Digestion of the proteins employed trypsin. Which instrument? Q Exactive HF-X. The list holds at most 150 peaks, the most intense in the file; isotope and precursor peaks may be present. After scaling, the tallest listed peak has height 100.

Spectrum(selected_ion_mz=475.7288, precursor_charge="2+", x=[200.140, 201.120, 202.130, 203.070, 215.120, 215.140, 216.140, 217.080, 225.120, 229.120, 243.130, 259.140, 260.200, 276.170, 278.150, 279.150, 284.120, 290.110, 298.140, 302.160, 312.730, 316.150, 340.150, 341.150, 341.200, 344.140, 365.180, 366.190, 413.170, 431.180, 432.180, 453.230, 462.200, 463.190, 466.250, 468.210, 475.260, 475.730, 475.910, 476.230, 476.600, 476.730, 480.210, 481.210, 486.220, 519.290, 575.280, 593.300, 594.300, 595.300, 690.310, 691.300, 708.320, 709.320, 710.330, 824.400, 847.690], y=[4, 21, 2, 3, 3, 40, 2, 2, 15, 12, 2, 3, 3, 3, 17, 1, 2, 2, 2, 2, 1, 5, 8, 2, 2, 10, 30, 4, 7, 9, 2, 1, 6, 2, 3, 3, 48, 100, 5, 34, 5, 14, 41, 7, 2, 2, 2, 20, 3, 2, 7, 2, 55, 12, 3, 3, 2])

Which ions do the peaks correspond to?
278.15 (y2 +MK); 365.18 (y3 +S); 480.21 (y4 +D); 593.30 (y5 +L); 708.32 (y6 +D); 243.13 (b2 +EI); 462.20 (y4-H2O); 463.19 (y4-NH3); 575.28 (y5-H2O); 690.31 (y6-H2O); 691.30 (y6-NH3); 225.12 (b2-H2O); 340.15 (b3-H2O); 453.23 (b4-H2O); 215.14 (a2); 298.14 (internal LDS-H2O); 316.15 (internal LDS); 344.14 (internal DLD); 341.15 (b3-H2O isotope); 481.21 (y4 isotope); 594.30 (y5 isotope); 595.30 (y5 2nd isotope); 709.32 (y6 isotope); 710.33 (y6 2nd isotope)

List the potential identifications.
  EIDLDSMK - 0.99

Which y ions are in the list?
y2, y3, y4, y5 and y6.

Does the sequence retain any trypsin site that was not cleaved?
No.

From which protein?
Keratin, type I cytoskeletal 18 (Krt18, Q5BJY9), residues 300 to 307.

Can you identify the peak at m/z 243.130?
The ion at m/z 243.130 is b2, corresponding to the first 2 residues (EI), charge 1+.